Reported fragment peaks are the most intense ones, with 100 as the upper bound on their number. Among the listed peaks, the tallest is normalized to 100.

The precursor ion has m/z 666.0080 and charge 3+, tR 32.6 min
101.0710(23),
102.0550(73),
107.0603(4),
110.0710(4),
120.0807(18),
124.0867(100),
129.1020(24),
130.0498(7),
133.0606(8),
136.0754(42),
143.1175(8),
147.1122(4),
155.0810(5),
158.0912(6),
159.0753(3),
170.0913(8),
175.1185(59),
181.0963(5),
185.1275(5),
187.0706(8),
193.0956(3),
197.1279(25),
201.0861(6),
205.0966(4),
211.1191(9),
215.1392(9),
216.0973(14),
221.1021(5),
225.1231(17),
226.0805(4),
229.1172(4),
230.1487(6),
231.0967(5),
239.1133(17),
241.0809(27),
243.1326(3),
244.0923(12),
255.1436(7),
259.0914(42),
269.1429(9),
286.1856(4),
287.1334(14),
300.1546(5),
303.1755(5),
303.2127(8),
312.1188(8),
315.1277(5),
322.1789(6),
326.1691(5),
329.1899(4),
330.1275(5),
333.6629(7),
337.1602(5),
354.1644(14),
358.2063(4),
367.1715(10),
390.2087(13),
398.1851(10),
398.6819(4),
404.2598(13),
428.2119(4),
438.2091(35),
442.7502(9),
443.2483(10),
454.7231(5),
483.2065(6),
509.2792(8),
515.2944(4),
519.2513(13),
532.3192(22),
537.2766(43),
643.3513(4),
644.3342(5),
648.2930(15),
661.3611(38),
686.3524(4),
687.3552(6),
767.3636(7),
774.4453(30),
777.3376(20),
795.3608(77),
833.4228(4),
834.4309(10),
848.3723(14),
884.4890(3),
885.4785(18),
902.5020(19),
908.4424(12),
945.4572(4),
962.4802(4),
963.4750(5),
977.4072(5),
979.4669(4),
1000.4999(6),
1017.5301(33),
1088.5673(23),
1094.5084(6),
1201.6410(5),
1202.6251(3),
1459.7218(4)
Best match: not identified

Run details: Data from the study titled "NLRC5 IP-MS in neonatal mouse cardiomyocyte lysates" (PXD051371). The origin of the sample is Mus musculus. The digesting enzyme was trypsin. The fragmentation method was HCD, and the measurements were made on Q Exactive HF.